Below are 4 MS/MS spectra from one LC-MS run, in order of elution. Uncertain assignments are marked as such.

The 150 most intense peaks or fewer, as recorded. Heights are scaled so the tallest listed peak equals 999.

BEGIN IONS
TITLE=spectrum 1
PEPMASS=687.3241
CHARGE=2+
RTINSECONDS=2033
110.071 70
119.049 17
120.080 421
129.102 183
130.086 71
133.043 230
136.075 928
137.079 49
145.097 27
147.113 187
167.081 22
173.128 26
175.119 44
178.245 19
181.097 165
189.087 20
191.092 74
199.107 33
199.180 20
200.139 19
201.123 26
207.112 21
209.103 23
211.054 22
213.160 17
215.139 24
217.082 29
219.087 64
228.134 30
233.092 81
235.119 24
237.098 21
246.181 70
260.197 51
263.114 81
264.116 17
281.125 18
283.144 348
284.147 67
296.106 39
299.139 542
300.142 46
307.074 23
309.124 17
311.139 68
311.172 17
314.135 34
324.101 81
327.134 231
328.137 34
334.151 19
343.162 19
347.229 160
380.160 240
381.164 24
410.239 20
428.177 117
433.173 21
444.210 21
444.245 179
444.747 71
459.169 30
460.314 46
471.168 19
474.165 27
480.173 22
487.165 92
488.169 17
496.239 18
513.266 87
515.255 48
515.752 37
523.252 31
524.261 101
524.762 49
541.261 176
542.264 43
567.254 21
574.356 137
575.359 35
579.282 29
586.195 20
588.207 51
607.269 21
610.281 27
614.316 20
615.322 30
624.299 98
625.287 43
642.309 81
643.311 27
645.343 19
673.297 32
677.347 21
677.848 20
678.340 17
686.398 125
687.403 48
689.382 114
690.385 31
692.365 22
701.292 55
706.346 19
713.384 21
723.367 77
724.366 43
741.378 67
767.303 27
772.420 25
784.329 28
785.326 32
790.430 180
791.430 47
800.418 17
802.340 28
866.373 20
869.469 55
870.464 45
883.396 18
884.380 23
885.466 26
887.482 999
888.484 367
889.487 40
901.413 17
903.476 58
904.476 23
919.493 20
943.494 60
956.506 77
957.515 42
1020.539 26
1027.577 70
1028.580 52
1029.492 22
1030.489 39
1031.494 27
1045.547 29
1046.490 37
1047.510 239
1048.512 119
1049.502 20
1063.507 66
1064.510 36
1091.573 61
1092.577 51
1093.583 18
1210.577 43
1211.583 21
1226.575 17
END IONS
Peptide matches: no confident match

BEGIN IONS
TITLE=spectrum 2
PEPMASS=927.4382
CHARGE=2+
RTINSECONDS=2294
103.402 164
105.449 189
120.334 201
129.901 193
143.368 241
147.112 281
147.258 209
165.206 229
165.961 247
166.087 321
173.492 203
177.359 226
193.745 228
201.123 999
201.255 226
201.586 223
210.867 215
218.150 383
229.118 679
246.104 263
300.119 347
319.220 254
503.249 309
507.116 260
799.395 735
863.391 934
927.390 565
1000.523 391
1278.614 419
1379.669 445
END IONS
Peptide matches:
1. DIVM[+15.9949]TYDAASHTW[+15.9949]IAK (35%)
2. DIVM[+15.9949]TYDAASH[+15.9949]TWIAK (5%)
What each peak is under the best match: 147.112 is y1; 218.150 is y2; 1000.523 is y9; 1278.614 is y11; 1379.669 is y12; 229.118 is b2; 201.123 is a2

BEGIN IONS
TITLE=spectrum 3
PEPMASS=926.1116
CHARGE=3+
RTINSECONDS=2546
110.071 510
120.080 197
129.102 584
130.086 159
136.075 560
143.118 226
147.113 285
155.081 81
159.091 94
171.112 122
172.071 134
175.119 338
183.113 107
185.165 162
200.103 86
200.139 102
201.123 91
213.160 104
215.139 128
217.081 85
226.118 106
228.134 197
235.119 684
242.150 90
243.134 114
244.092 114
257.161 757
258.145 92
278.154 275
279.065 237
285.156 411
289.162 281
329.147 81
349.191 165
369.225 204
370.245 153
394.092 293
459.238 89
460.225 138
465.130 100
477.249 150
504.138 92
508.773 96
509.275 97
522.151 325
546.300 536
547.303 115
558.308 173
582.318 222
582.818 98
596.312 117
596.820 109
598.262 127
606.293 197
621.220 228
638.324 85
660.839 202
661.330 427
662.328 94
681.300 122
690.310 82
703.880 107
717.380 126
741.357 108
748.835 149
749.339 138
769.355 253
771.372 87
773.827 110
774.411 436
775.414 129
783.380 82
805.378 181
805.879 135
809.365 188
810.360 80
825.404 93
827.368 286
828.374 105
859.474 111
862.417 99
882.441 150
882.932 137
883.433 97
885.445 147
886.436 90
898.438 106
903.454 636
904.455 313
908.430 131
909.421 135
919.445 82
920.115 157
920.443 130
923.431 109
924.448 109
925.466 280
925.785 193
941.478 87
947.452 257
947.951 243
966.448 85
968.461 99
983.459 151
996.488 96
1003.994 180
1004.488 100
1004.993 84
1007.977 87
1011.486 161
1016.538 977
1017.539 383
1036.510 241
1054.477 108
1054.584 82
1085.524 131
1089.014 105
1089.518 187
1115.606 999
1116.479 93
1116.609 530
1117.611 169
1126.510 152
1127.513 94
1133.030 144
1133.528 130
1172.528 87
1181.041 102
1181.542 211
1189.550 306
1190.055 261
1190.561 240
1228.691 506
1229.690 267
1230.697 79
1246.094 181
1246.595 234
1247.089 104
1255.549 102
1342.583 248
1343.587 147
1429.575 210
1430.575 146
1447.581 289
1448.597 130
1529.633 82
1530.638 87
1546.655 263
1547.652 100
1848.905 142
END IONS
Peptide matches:
1. GGGILNSADRLHELSEDELYEQAMK at M+1 (99%)
Matched intensity: 35%
Order taken from the database: N6-S7, A8-R10, L11-H12
What each peak is: 147.113 is y1; 278.154 is y2; 349.191 is y3; 477.249 is y4; 606.293 is y5; 769.355 is y6; 882.441 is y7; 1011.486 is y8; 1126.510 is y9; 1255.549 is y10; 1342.583 is y11; 1089.014 is y18++; 1189.550 is y20++; 1246.094 is y21++; 172.071 is b3; 285.156 is b4; 941.478 is b10; 596.312 is b12++; 660.839 is b13++; 717.380 is b14++; 882.932 is b17++; 947.452 is b18++; 1003.994 is b19++; 1085.524 is b20++; 129.102 is y1-H2O; 130.086 is y1-NH3; 459.238 is y4-H2O; 460.225 is y4-NH3; 909.421 is y15-NH3++; 1181.041 is y20-NH3++; 924.448 is b10-NH3; 257.161 is a4; 925.785 is prec+++; 228.134 is internal GGI; 329.147 is internal EQA; 110.071 is imm. H; 136.075 is imm. Y; 883.433 is b17++ isotope; 947.951 is b18++ isotope; 1004.488 is b19++ isotope; 1004.993 is b19++ 2nd isotope; 1089.518 is y18++ isotope; 1127.513 is y9 isotope; 1181.542 is y20-NH3++ isotope; 1190.055 is y20++ isotope; 1190.561 is y20++ 2nd isotope; 1246.595 is y21++ isotope; 1247.089 is y21++ 2nd isotope; 1343.587 is y11 isotope

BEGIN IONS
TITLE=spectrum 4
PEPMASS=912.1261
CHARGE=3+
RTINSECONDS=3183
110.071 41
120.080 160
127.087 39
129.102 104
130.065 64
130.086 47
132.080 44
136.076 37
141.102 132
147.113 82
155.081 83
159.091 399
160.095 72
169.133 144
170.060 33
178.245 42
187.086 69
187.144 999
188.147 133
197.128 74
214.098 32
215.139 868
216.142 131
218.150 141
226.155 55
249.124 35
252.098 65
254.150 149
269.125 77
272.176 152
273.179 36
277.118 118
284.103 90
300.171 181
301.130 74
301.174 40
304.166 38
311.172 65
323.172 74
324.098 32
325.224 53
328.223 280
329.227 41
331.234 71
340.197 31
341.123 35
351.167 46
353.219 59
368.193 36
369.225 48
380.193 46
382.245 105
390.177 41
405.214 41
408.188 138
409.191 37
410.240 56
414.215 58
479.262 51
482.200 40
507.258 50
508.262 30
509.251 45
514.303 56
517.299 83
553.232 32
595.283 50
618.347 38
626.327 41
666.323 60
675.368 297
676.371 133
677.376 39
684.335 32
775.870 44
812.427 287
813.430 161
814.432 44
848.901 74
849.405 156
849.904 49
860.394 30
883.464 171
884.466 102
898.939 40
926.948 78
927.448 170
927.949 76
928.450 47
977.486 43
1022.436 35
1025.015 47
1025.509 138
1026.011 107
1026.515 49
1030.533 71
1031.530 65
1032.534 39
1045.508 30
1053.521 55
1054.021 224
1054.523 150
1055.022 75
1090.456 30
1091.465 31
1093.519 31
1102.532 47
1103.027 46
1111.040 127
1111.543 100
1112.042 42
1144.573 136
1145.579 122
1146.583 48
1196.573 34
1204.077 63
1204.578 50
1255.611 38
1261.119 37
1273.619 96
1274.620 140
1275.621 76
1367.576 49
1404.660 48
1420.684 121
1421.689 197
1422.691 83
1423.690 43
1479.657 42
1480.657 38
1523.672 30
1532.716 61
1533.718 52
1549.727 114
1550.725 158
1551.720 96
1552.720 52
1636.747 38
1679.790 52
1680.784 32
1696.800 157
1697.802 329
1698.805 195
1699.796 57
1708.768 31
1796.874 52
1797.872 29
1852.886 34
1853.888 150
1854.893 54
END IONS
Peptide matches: unknown

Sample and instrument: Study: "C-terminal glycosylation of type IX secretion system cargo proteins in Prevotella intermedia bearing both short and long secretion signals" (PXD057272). In terms of species, the sample is from Prevotella intermedia ATCC 25611 = DSM 20706. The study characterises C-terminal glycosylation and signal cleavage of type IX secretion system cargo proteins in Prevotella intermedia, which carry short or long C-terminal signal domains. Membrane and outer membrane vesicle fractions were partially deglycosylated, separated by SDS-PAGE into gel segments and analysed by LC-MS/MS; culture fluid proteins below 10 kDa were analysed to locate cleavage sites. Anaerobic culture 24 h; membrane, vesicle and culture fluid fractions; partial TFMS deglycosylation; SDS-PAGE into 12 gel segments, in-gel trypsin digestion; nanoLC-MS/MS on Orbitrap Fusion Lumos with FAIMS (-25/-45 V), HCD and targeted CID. The sample: strain: ATCC 25611; medium: brain-heart infusion and tryptic soy broth with hemin, vitamin K and cysteine; time: 24 h growth. The digesting enzyme was trypsin. Instrument: Orbitrap Fusion Lumos.